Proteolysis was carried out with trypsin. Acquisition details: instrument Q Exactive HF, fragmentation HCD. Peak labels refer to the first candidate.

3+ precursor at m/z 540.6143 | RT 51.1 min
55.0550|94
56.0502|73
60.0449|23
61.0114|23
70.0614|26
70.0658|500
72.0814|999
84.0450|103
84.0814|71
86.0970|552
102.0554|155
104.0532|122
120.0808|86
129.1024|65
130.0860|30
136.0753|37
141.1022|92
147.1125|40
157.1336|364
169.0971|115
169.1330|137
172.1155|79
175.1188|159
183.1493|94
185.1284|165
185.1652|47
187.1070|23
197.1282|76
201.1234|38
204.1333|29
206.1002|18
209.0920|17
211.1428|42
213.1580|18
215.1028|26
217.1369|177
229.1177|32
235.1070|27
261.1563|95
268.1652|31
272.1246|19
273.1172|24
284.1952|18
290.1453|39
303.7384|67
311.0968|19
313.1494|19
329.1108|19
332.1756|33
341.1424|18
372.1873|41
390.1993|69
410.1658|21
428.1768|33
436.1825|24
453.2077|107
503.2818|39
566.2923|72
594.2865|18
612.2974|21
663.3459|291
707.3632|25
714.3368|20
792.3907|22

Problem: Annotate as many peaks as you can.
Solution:
60.0449 → S immonium
70.0658 → P immonium
72.0814 → V immonium
84.0450 → E-H2O immonium
86.0970 → L/I immonium
102.0554 → E immonium
136.0753 → Y immonium
157.1336 → a2
169.0971 → int(SV-H2O)
175.1188 → y1
183.1493 → int(PL-CO)
185.1284 → b2
185.1652 → int(IV-CO)
187.1070 → int(SV)
201.1234 → int(VE-CO)
211.1428 → int(PL)
213.1580 → int(IV)
215.1028 → int(VD)
229.1177 → int(VE)
272.1246 → int(VDG)
273.1172 → y2-NH3
284.1952 → b3
290.1453 → y2
332.1756 → y5^2
436.1825 → y3-NH3
453.2077 → y3
566.2923 → y4
612.2974 → b7-H2O
663.3459 → y5
792.3907 → y6

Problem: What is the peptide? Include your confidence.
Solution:
- AIVDGSSVVEPLYDR, probability 0.99

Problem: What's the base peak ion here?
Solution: The peak at m/z 72.0814 belongs to V immonium, i.e. the immonium ion of valine.

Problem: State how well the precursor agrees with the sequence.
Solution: Theory gives m/z 540.6140; the error is then +0.5 ppm.